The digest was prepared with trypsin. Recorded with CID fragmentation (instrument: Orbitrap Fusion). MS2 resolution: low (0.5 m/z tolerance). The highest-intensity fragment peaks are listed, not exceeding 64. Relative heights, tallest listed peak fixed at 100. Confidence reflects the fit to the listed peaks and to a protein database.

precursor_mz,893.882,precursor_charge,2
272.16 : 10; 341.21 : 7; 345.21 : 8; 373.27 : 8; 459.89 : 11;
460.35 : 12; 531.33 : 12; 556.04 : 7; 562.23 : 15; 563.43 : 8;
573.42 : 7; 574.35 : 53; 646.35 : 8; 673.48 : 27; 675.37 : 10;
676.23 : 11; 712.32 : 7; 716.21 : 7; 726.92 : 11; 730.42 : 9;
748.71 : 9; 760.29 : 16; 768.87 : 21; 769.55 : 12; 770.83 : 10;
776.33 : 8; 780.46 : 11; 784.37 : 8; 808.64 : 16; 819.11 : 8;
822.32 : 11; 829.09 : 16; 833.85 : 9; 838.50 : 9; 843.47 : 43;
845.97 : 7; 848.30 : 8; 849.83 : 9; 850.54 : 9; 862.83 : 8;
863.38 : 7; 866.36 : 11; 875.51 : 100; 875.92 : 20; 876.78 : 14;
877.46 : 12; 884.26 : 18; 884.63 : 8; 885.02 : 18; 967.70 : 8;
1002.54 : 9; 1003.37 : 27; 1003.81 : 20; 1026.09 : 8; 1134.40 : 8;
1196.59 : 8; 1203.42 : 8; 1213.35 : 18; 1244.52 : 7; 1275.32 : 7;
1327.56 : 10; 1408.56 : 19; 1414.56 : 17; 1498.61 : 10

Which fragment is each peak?
y2	272.16
y3	373.27
y4	460.35
y5	574.35
y6	673.48
y13++	768.87
b6	784.37
y8	843.47
y14++	850.54
y9	1003.37
y10	1134.40
b10-NH3	1196.59
b10	1213.35
b11	1327.56
y12	1408.56
b12	1414.56
b13-NH3	1498.61

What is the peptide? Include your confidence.
SYQC[Carbamidomethyl]NMC[Carbamidomethyl]GLVNSTPR
Reliability: 99%
Could also be: n/a

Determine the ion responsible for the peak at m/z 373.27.
The peak at m/z 373.27 is the ion y3, which here means the last 3 residues (TPR), charge 1+.

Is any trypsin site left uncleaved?
None.

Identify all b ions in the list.
b6, b10, b11 and b12.